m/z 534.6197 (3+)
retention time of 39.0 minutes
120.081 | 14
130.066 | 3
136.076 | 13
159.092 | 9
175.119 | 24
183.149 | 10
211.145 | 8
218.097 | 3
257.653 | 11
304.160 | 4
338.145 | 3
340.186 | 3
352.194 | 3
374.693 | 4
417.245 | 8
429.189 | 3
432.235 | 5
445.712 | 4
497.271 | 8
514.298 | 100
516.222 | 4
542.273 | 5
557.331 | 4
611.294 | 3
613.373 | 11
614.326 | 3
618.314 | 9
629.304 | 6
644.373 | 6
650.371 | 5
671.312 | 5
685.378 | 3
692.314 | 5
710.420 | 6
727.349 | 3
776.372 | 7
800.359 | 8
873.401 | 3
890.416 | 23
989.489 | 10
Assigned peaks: y1 +R 175.119, y2 +E 304.160, y3 +L 417.245, y4 +P 514.298, y4++ 257.653, y5 +V 613.373, b4 429.189, b5 +S 516.222, b6 +L 629.304, b7 +F 776.372, b8 +N 890.416, b8++ 445.712, b9 +V 989.489, y4-NH3 497.271, b6-H2O 611.294, PL-CO internal 183.149, PL internal 211.145, PLE internal 340.186, immonium F 120.081, immonium Y 136.076
Interpretation: YGAHSLFNVVPLER [99%]
Elemental formula: C74H112N20O20; Bonds covered: 10 of 13; Neutral mass: 1600.837 Da
Probable co-eluting peptide: EHAPWALEEYGFR (3+, m/z 535.59): b3 338.145, y4 542.273, y5 671.312, b6 692.314, y6 800.359

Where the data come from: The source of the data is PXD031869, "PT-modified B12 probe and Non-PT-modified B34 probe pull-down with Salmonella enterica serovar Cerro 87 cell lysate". Sample organism: Salmonella enterica subsp. enterica serovar Cerro. Proteolysis: trypsin. MS instrument: Q Exactive.